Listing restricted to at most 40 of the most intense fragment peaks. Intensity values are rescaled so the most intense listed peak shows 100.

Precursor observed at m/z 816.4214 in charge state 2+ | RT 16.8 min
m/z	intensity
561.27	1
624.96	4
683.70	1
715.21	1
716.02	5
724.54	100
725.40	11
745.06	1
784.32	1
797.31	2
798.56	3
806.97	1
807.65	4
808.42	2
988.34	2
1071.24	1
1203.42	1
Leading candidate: ALPM[+15.9949]NTGAEAVETAIK, 90%
Modified residues: oxidation on M4; Chemical formula: C69H118N18O25S; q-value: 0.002; Precursor neutral mass: 1630.828 Da
Peak identities: 724.54 -> y14²⁺, 988.34 -> y10

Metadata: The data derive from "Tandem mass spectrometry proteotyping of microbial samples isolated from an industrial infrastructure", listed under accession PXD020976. Cleaved with trypsin. The experiment used LTQ Orbitrap as its mass spectrometer. Fragment tolerance: 0.5 m/z.